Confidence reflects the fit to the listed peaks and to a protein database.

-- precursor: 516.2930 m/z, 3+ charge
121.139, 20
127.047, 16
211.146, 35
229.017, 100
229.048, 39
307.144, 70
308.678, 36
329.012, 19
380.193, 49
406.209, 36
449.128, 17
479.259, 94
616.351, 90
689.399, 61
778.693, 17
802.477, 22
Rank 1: IHEVPLLEPLVC(+57.02)K
Probability: 99%
Formula: C71H119N17O19S
Calculated monoisotopic mass: 1545.8589 Da
Precursor error: -1.1 ppm
Matched intensity: 68%
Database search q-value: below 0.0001
Protein: Dystrophia myotonica WD repeat-containing protein (DMWD, Q09019)
Protein positions: 587-599
Protein's organism: Homo sapiens
Observed mass: 1545.857 Da
Order not fixed by the main ion series: I1-E3, P5-L6, P9-L10, C12-K13
Matched peaks: 479.259 = b4+; 616.351 = y5+; 307.144 = y2+; 689.399 = b6+; 380.193 = b3+; 308.678 = y5++; 406.209 = y3+; 211.146 = int PL; 802.477 = b7+

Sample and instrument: Biological source: Homo sapiens. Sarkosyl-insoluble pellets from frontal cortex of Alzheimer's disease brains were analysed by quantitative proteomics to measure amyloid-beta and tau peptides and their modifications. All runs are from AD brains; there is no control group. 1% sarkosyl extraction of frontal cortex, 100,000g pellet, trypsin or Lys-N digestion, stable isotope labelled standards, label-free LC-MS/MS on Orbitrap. Proteins were subjected to digestion with trypsin. Acquisition: HCD on Orbitrap Eclipse.